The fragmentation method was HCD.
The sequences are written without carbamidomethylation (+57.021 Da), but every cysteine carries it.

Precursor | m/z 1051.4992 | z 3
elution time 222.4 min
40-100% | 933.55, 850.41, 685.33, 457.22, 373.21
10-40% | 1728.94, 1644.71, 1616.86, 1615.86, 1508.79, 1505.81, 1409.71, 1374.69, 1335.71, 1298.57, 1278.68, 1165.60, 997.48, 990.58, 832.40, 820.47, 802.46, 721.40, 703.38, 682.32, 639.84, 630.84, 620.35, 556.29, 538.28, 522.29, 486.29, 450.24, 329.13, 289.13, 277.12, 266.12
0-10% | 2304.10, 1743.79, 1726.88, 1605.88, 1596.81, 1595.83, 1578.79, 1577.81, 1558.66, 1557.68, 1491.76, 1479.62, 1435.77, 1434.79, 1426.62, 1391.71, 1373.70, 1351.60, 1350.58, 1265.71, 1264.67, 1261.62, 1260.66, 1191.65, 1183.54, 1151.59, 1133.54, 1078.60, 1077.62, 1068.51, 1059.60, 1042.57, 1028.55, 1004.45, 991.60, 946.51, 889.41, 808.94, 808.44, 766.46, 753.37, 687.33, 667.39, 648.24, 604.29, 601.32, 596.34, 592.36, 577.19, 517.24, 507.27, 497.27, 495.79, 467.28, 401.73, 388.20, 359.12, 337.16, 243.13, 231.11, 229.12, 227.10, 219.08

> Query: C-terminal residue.
It is phenylalanine (F).

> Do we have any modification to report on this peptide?
The answer is no.

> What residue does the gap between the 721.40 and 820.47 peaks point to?
The gap comes to 99.07. The residue that fits is valine (V), residue mass 99.07.

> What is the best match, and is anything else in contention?
HQALGITVLGSNSMVSMQDDAFPACKVEF (prob. 99%)

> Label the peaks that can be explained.
y4 = 522.29; y5 +C = 682.32; y6 +A = 753.37; y7 +P = 850.41; y8 +F = 997.48; y9 +A = 1068.51; y10 +D = 1183.54; y11 +D = 1298.57; y12 +Q = 1426.62; y13 +M = 1557.68; y14 +S = 1644.71; y15 +V = 1743.79; b2 +HQ = 266.12; b3 +A = 337.16; b4 +L = 450.24; b5 +G = 507.27; b6 +I = 620.35; b7 +T = 721.40; b8 +V = 820.47; b9 +L = 933.55; b9^2 = 467.28; b10 +G = 990.58; b10^2 = 495.79; b11 +S = 1077.62; b12 +N = 1191.65; b13 +S = 1278.68; b13^2 = 639.84; b14 +M = 1409.71; b15 +V = 1508.79; b16 +S = 1595.83; b17 +M = 1726.88; y2-H2O = 277.12; y7-H2O = 832.40; b7-H2O = 703.38; b8-H2O = 802.46; b8-H2O^2 = 401.73; b11-H2O = 1059.60; b13-H2O = 1260.66; b13-H2O^2 = 630.84; b14-H2O = 1391.71; b15-NH3 = 1491.76; b16-H2O = 1577.81; b16-NH3 = 1578.79; a6 = 592.36; int SM = 219.08; int VE = 229.12; int CK = 289.13; int PAC = 329.13; int QDD = 359.12; int CKV = 388.20; int PACK = 457.22; int CKVE = 517.24; int PACKV = 556.29; int PACKVE = 685.33

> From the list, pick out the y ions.
y4, y5, y6, y7, y8, y9, y10, y11, y12, y13, y14 and y15.

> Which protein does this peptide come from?
Microtubule-associated protein 1S (MAP1S, Q66K74), residues 1031 to 1059.

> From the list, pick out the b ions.
b2, b3, b4, b5, b6, b7, b8, b9, b10, b11, b12, b13, b14, b15, b16 and b17.

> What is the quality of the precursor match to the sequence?
m/z (calc) = 1051.4998; error = -0.6 ppm.